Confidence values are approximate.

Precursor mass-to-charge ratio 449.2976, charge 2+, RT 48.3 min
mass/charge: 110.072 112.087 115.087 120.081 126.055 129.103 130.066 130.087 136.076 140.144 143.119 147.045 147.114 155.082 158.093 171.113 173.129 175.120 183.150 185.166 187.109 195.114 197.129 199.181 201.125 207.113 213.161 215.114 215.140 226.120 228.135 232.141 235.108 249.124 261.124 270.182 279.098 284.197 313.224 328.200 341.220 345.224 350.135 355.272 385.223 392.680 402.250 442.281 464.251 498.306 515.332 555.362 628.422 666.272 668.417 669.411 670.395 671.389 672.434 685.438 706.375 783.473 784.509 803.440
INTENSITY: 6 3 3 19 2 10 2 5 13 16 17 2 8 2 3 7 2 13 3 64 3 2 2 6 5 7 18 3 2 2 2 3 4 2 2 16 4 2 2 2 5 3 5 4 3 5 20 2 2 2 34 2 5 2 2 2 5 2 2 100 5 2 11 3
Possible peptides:
1. LVGIIGLGR - 50%
2. LVGLLGLGR - 50%
I/L variants: identical fragment masses.
Neutral mass: 896.581 Da
Labelled peaks for the first candidate: Imm-R-NH3 (112.087), internal GI-CO (143.119), y_1-NH3 (158.093), internal GI (171.113), y_1 (175.120), a_2 (185.166), b_2 (213.161), y_2-NH3 (215.114), internal GLG (228.135), y_2 (232.141), b_3 (270.182), internal GII (284.197), y_3-NH3 (328.200), internal GIIG (341.220), y_3 (345.224), y_4-NH3 (385.223), y_4 (402.250), y_5-NH3 (498.306), y_5 (515.332), y_6 (628.422), y_7-NH3 (668.417), y_7 (685.438), y_8 (784.509)

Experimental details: Digestion: trypsin. Ion dissociation was performed by HCD.